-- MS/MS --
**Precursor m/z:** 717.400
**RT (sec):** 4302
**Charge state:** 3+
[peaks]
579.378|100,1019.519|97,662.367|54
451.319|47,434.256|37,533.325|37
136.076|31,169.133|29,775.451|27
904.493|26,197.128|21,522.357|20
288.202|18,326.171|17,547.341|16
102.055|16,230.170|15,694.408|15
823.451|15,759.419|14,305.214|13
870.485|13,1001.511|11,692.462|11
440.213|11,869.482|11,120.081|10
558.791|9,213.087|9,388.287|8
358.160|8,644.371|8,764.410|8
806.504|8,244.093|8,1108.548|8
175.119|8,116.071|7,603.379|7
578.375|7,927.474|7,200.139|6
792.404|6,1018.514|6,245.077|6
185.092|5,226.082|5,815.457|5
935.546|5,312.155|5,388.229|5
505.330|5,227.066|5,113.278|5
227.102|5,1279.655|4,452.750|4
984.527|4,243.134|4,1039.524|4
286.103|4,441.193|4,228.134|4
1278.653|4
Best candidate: [+304.2071]-EVELEDPVENIGAK[+304.2071] (firm)
Elemental formula: C82[13C]14H158N18[15N]4O32; Calculated mass: 2149.1764 Da; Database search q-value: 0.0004; Precursor neutral mass: 2149.178 Da; Order taken from the database: P7-V8
Peaks accounted for: 102.06 = imm. E | 169.13 = int. PV-CO | 185.09 = int. DP-CO | 197.13 = int. PV | 200.14 = int. NI-CO | 213.09 = int. DP | 226.08 = int. EN-H2O | 227.07 = int. ED-H2O | 228.13 = int. NI | 243.13 = int. EL | 244.09 = int. EN | 245.08 = int. ED | 305.21 = whole tag | 312.16 = int. DPV | 326.17 = int. PVE | 358.16 = int. LED | 434.26 = b(1) | 440.21 = int. PVEN | 451.32 = y(1) | 505.33 = a(2) | 522.36 = y(2) | 533.33 = b(2) | 579.38 = y(3) | 662.37 = b(3) | 692.46 = y(4) | 775.45 = b(4) | 806.50 = y(5) | 904.49 = b(5) | 935.55 = y(6) | 1001.51 = b(6)-H2O | 1019.52 = b(6)

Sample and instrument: Sample organism: Arabidopsis thaliana. Sample conditions: material: seedlings; medium: MS solid medium. The proteins had been digested by trypsin. Data were collected with HCD fragmentation on Q Exactive HF.